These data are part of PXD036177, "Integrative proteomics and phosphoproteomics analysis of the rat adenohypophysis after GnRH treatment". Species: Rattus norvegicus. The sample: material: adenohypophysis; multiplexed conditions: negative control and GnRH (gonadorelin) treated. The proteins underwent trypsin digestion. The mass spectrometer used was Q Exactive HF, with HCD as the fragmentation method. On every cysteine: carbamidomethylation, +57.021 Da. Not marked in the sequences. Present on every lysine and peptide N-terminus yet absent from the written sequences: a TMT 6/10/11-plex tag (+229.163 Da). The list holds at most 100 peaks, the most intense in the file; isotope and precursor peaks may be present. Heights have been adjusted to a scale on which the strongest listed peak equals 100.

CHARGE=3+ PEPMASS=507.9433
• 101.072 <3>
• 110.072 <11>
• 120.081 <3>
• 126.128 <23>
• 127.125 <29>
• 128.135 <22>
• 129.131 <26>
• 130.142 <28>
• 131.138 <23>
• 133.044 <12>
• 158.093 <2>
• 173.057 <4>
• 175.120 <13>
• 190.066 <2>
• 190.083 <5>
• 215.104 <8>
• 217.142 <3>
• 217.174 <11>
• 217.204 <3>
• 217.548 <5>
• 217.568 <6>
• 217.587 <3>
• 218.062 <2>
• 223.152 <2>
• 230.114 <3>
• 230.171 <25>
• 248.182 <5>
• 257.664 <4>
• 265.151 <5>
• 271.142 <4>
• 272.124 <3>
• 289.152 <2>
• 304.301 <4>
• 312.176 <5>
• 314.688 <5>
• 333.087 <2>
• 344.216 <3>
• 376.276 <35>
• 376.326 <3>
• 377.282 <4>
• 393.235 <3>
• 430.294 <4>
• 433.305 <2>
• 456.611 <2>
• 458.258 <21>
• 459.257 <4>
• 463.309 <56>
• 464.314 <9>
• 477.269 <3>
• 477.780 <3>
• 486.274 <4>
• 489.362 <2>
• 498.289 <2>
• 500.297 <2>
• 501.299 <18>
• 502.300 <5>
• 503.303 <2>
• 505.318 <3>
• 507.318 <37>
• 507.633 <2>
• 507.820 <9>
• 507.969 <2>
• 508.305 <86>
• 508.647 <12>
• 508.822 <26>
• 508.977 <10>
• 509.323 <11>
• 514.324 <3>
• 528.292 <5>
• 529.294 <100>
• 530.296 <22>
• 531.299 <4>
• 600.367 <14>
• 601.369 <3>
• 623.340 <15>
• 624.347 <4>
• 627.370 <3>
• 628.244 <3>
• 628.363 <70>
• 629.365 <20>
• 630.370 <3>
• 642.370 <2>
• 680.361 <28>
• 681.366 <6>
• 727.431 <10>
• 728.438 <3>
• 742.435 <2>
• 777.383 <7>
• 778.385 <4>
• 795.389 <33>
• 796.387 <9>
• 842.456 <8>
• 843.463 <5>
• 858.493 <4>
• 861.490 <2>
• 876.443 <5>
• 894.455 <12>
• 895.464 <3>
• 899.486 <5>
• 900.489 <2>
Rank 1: GGNAVVDGCSK (confidence 99%)
Mods: only the fixed ones
Elemental formula: C57[13C]8H110N16[15N]2O21S
Precursor error: +3.8 ppm
Intensity explained: 69%
Bond coverage: 9 of 10
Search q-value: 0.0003
Protein's organism: Rattus norvegicus
Order not fixed by the main ion series: G1-G2
What each peak is: 376.276 = y1, 463.309 = y2, 623.340 = y3, 312.176 = y3 2+, 680.361 = y4, 795.389 = y5, 894.455 = y6, 344.216 = b2, 458.258 = b3, 529.294 = b4, 628.363 = b5, 727.431 = b6, 842.456 = b7, 899.486 = b8, 223.152 = y2-H2O 2+, 777.383 = y5-H2O, 876.443 = y6-H2O, 501.299 = a4, 600.367 = a5, 173.057 = DG internal, 190.066 = GC-CO internal, 215.104 = VD internal, 218.062 = GC internal, 272.124 = VDG internal, 333.087 = DGC internal, 133.044 = C(cam) immonium, 230.171 = tag ion, 126.128 = tag reporter, 127.125 = tag reporter, 128.135 = tag reporter, 129.131 = tag reporter, 130.142 = tag reporter, 131.138 = tag reporter, 377.282 = y1 isotope, 459.257 = b3 isotope, 464.314 = y2 isotope, 502.300 = a4 isotope, 503.303 = a4 2nd isotope, 530.296 = b4 isotope, 531.299 = b4 2nd isotope, 601.369 = a5 isotope, 624.347 = y3 isotope, 629.365 = b5 isotope, 630.370 = b5 2nd isotope, 681.366 = y4 isotope, 728.438 = b6 isotope, 778.385 = y5-H2O isotope, 796.387 = y5 isotope, 843.463 = b7 isotope, 895.464 = y6 isotope, 900.489 = b8 isotope